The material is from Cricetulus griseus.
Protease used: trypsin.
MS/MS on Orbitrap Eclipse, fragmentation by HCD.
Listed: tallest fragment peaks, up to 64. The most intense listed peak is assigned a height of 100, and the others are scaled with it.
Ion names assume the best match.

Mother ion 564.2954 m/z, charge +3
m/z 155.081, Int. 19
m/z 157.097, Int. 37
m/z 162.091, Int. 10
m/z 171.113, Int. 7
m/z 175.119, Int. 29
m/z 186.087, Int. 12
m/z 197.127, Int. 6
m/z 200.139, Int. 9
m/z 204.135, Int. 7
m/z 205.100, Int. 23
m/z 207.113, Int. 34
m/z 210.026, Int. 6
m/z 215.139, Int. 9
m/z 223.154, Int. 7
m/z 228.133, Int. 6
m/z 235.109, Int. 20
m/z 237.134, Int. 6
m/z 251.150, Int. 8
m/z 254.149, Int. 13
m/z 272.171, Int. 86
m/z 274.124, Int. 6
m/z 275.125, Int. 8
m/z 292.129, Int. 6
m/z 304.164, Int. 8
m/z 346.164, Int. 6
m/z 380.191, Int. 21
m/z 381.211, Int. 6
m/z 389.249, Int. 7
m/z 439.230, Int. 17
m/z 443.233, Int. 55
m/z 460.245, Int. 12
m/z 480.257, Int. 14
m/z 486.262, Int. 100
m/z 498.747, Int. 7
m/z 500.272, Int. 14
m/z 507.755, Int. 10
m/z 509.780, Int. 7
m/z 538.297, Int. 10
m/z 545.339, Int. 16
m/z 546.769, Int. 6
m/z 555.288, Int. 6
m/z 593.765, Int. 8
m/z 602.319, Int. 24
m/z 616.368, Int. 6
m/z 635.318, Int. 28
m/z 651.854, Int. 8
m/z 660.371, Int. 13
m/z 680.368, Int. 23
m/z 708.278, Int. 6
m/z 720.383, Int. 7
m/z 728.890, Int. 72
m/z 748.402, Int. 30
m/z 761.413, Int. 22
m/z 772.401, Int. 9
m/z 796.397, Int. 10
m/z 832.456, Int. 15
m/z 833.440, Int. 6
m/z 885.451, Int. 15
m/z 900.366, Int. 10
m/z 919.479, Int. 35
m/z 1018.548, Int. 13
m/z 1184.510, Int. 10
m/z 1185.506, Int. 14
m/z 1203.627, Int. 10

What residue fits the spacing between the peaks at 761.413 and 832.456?
The match is alanine (A): gap 71.043, residue mass 71.037.

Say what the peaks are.
y1 +R: 175.12
y4 +EIK: 545.34
y5 +D: 660.37
y6 +T: 761.41
y6++: 381.21
y7 +A: 832.46
y8 +S: 919.48
y8++: 460.25
y9 +V: 1018.55
y9++: 509.78
y11 +GQ: 1203.63
y11++: 602.32
y12++ +V: 651.85
y13++ +G: 680.37
y14++ +P: 728.89
y14+++: 486.26
b2 +FS: 235.11
b8: 772.40
y3-NH3++: 200.14
y14-NH3++: 720.38
a2: 207.11
a3: 304.16
internal PGV: 254.15
internal PGVGQ: 439.23
internal PGVGQV: 538.30

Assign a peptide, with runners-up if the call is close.
FSPGVGQVSATDEIKR
ID confidence: 0.99